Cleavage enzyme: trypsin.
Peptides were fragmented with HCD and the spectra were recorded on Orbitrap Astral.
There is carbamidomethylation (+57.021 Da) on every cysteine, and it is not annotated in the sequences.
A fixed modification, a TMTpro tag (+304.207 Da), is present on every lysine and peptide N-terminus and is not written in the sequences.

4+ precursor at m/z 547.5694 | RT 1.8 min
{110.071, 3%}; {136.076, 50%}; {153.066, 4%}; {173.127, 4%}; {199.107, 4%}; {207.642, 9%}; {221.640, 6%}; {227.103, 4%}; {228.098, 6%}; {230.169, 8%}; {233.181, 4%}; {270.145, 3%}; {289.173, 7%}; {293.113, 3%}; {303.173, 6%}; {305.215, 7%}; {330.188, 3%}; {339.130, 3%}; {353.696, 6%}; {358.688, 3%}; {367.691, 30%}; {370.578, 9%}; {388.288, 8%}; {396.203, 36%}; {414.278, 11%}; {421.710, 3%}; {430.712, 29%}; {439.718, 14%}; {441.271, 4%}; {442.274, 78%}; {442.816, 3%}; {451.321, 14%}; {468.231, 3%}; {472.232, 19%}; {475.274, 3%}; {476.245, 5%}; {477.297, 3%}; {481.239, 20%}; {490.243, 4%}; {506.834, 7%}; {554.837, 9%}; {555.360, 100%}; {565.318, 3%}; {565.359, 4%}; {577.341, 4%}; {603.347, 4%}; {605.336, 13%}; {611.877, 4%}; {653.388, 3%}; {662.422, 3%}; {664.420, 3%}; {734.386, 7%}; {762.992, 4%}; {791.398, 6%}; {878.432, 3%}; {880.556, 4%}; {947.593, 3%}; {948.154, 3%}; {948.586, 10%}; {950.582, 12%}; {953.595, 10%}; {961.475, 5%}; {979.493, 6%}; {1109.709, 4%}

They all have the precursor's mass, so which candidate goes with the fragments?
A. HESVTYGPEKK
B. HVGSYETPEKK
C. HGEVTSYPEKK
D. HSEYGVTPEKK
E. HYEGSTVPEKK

The answer is HYEGSTVPEKK, option E. Per candidate, the matched b and y ions number 7 for A, 7 for B, 7 for C, 9 for D and 17 for E.

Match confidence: 0.99
Fragment annotation: 451.321 [y(1)] | 506.834 [y(3)²⁺] | 1109.709 [y(4)] | 555.360 [y(4)²⁺] | 370.578 [y(4)³⁺] | 442.274 [b(1)] | 221.640 [b(1)²⁺] | 605.336 [b(2)] | 303.173 [b(2)²⁺] | 734.386 [b(3)] | 367.691 [b(3)²⁺] | 791.398 [b(4)] | 396.203 [b(4)²⁺] | 878.432 [b(5)] | 439.718 [b(5)²⁺] | 979.493 [b(6)] | 490.243 [b(6)²⁺] | 358.688 [b(3)-H2O²⁺] | 430.712 [b(5)-H2O²⁺] | 961.475 [b(6)-H2O] | 481.239 [b(6)-H2O²⁺] | 414.278 [a(1)] | 577.341 [a(2)] | 199.107 [int. PE-CO] | 227.103 [int. PE] | 293.113 [int. YE] | 110.071 [imm. H] | 136.076 [imm. Y] | 305.215 [whole tag]